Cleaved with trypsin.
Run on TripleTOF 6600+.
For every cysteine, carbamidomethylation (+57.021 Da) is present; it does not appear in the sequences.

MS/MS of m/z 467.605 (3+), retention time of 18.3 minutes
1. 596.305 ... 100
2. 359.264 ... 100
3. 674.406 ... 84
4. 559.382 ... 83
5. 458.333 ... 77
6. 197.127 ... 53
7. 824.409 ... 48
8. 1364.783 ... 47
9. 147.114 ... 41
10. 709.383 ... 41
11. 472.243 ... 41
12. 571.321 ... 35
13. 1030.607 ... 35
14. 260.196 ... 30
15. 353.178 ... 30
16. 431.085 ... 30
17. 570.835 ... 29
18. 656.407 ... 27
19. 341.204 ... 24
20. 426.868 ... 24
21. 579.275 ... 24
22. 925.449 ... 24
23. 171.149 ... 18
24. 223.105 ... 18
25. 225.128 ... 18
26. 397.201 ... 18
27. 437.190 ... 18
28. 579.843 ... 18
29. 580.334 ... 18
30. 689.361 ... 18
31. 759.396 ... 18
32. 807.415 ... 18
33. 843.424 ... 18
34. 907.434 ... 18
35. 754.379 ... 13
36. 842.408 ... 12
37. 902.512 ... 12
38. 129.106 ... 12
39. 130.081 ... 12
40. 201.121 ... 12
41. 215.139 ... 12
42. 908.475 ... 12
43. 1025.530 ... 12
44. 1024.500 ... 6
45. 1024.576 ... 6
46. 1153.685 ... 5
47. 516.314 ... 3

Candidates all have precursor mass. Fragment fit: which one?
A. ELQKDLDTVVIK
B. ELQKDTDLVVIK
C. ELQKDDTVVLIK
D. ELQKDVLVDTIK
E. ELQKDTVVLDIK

Selected: A, ELQKDLDTVVIK. Matched fragment ions of the b and y series: 10 for A, 8 for B, 5 for C, 5 for D and 5 for E.

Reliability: 99%
Marked peaks:
147.114: y1
201.121: int TV
215.139: a2
260.196: y2
353.178: b3-H2O
359.264: y3
458.333: y4
472.243: b8 2+
559.382: y5
570.835: y10-H2O 2+
571.321: y10-NH3 2+
579.843: y10 2+
596.305: b5-H2O
656.407: y6-H2O
674.406: y6
709.383: b6-H2O
824.409: b7-H2O
902.512: y8
925.449: b8-H2O
1025.530: b9-NH3
1030.607: y9